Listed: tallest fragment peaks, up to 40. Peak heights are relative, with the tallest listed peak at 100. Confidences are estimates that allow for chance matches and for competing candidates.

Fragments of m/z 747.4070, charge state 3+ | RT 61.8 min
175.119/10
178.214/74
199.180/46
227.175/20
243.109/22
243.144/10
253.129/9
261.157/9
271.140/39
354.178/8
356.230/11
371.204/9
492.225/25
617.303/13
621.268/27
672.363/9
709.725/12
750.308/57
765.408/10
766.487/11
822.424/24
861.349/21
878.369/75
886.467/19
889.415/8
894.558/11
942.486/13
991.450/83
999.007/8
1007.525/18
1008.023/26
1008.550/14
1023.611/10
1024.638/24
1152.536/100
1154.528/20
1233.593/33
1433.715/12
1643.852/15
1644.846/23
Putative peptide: LLNQKPLSLK[GG]LQEEGMER, probability 99%
Formula: C96H166N28O31S; Mass error: -0.1 ppm; Bonds covered: 12 of 17; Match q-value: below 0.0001; Protein's organism: Homo sapiens; Observed mass: 2239.199 Da
Peaks accounted for:
y1 175.119
y4 492.225
y5 621.268
y6 750.308
y7 878.369
y8 991.450
y9 1233.593
y9 2+ 617.303
y11 1433.715
y13 1643.852
y13 2+ 822.424
y14 2+ 886.467
y16 2+ 1007.525
b2 227.175
b8 894.558
y7-NH3 861.349
y16-NH3 2+ 999.007
a2 199.180
internal NQ 243.109
internal LK[GG] 356.230
internal NQK 371.204
internal PLSLK[GG]L 766.487
y16 2+ M+1 1008.023
y13 M+1 1644.846

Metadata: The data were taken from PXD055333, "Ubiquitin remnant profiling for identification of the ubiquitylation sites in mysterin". This one is from Homo sapiens. Experimental condition: strain: HEK293T; material: cells; genotype: mysterin RING finger and ATPase mutant (H4014N/K2426A/K2775A) overexpression; extract: K-ε-GG ubiquitin remnant peptide enrichment. Proteins were proteolysed with trypsin. Tandem mass spectra were obtained on Orbitrap Fusion Lumos by means of HCD fragmentation.